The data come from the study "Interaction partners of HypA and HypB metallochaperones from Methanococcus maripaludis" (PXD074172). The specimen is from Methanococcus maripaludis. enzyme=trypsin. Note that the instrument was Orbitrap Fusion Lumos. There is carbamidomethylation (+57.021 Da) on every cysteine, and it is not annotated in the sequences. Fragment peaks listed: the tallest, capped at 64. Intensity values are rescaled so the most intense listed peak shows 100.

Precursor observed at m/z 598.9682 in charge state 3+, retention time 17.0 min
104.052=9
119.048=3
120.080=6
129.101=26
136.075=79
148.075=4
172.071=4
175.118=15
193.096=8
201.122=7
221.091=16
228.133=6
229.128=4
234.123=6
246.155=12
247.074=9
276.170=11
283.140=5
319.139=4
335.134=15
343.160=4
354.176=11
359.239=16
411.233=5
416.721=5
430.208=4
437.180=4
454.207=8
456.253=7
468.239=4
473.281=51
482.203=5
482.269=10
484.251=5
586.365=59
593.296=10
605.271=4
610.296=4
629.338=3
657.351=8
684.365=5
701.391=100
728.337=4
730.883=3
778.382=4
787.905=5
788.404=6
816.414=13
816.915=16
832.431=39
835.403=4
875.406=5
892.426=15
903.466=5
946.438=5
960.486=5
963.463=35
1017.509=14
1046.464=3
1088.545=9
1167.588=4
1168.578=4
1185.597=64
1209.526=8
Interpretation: YGNFKPAGGAMDLNLAR (confident)
Mods: none
Formula: C79H123N23O23S
Theoretical neutral mass: 1793.8883 Da
Share of listed intensity explained: 88%
Backbone bonds with an ion: 16 of 16
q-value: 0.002
Stretches of unproven order: none
Fragment ions: 104.052 -> imm. M | 120.080 -> imm. F | 136.075 -> imm. Y | 172.071 -> GN internal | 175.118 -> y1 | 193.096 -> a2 | 221.091 -> b2 | 228.133 -> LN internal | 229.128 -> y2-NH3 | 246.155 -> y2 | 247.074 -> MD internal | 276.170 -> FK internal | 283.140 -> PAGG internal | 319.139 -> GNF internal | 335.134 -> b3 | 343.160 -> DLN internal | 354.176 -> b6²⁺ | 359.239 -> y3 | 416.721 -> y7²⁺ | 454.207 -> a4 | 456.253 -> y4-NH3 | 473.281 -> y4 | 482.203 -> b4 | 586.365 -> y5 | 605.271 -> b12²⁺ | 610.296 -> b5 | 657.351 -> y13²⁺ | 684.365 -> y6-NH3 | 701.391 -> y6 | 730.883 -> y14²⁺ | 778.382 -> b7 | 787.905 -> y15²⁺ | 788.404 -> y15²⁺ isotope | 816.414 -> y16²⁺ | 816.915 -> y16²⁺ isotope | 832.431 -> y7 | 835.403 -> b8 | 875.406 -> b9-NH3 | 892.426 -> b9 | 903.466 -> y8 | 946.438 -> b10-NH3 | 960.486 -> y9 | 963.463 -> b10 | 1017.509 -> y10 | 1088.545 -> y11 | 1167.588 -> y12-H2O | 1168.578 -> y12-NH3 | 1185.597 -> y12 | 1209.526 -> b12